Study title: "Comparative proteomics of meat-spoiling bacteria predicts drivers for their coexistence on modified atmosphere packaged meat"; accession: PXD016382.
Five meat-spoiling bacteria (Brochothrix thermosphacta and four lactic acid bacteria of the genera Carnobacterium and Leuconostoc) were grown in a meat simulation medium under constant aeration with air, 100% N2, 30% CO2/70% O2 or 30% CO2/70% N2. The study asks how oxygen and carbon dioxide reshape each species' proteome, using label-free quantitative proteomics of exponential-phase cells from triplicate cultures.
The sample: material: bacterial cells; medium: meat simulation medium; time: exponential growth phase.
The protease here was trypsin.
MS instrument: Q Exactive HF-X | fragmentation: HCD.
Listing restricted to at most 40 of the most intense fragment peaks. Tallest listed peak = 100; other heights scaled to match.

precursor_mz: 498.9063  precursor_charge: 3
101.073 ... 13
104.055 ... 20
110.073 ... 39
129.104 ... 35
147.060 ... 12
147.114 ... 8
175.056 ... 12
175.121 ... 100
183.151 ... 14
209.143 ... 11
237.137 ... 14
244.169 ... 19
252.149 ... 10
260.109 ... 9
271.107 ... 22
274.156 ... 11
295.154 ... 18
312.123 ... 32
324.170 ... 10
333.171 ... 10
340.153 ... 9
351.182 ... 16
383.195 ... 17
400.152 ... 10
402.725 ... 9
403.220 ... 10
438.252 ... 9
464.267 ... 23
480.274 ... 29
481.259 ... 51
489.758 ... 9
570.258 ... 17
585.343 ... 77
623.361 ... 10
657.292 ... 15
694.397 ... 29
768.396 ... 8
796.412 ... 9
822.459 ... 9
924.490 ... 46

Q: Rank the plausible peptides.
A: HVNITDGTSGIEHD
How sure: confident

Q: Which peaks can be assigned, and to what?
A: {"immonium H": 110.073, "a2": 209.143, "b2": 237.137, "y2": 271.107, "b5-18^2": 274.156, "b3-18": 333.171, "b3": 351.182, "y3": 400.152, "b4": 464.267, "y5": 570.258, "y6": 657.292}

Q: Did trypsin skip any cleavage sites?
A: The peptide contains none.

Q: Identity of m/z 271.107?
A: Peak m/z 271.107 -> y2: the last 2 residues (HD), charge 1+.

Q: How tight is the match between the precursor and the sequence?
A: The calculated value is m/z 498.8988, and the resulting error is +15.0 ppm.